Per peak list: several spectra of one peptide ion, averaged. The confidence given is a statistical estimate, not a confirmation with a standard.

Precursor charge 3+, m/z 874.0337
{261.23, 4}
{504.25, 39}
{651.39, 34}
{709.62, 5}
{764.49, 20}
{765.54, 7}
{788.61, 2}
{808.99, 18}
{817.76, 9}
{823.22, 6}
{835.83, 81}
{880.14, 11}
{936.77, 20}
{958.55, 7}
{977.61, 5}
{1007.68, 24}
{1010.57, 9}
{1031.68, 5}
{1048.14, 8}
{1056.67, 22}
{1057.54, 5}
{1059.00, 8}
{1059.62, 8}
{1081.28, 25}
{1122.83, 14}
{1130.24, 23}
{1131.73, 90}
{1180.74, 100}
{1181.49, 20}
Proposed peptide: FITFNTFDNHS[Phospho]EGS[Phospho]VIFPMEK (confidence 0.70); else FIT[Phospho]FNT[Phospho]FDNHSEGSVIFPMEK (confidence 0.05); else FITFNT[Phospho]FDNHS[Phospho]EGSVIFPMEK (confidence 0.05)
The peaks do not settle the modification site.
Matched peaks for the first candidate: 261.23 [b2+], 504.25 [y4+], 651.39 [y5+], 764.49 [y6+], 765.54 [y6+ iso1], 808.99 [y13-H2O++], 817.76 [y13++], 880.14 [b15-H3PO4++], 936.77 [b16-H3PO4++], 958.55 [a8+], 1007.68 [y17-H3PO4++], 1056.67 [y17++], 1081.28 [y18-H3PO4++], 1130.24 [y18++], 1131.73 [y19-H3PO4++], 1180.74 [y19++]

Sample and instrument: The sample comes from Plasmodium falciparum. Ion dissociation was performed by CID. Fragment tolerance: 0.5 m/z.